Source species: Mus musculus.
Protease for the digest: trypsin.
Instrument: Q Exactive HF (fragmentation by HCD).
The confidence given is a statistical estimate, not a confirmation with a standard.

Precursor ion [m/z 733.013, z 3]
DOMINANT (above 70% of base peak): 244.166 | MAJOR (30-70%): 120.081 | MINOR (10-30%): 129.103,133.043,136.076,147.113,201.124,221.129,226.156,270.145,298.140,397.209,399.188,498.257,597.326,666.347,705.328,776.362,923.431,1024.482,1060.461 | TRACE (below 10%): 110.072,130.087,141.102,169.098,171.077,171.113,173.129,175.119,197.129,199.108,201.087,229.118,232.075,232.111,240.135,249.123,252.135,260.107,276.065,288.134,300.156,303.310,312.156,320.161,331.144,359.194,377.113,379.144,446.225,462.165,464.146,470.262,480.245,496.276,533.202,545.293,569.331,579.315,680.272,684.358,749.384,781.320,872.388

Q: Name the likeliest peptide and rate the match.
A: TPAEVVSTC(cam)DITFAC(cam)VSDPK, probability 99%

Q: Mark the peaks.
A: 244.17 (y2); 120.08 (imm. F); 498.26 (b5); 129.10 (y1-H2O); 399.19 (b4); 597.33 (b6); 776.36 (y7); 397.21 (internal PAEV); 133.04 (imm. C(cam)); 147.11 (y1); 221.13 (internal TF-CO); 298.14 (internal PAE); 226.16 (y2-H2O); 1024.48 (y9); 923.43 (y8); 1060.46 (b10); 666.35 (b7-H2O); 201.12 (internal EV-CO); 705.33 (y6); 270.15 (b3); 232.08 (internal AC(cam)); 462.17 (internal C(cam)VSD); 496.28 (internal PAEVV); 232.11 (internal C(cam)V-CO); 480.25 (b5-H2O); 199.11 (b2); 359.19 (y3); 276.07 (internal C(cam)D); 379.14 (internal FAC(cam)); 446.23 (y4); 569.33 (a6); 249.12 (internal TF); 579.32 (b6-H2O); 130.09 (y1-NH3); 470.26 (a5); 141.10 (internal PA-CO); 169.10 (internal PA); 171.11 (a2); 684.36 (b7); 260.11 (internal C(cam)V); 377.11 (internal TC(cam)D); 300.16 (internal AEV); 545.29 (y5); 320.16 (internal TFA); 252.14 (b3-H2O); 464.15 (internal STC(cam)D); 201.09 (internal AE); 229.12 (internal EV); 331.14 (internal AC(cam)V)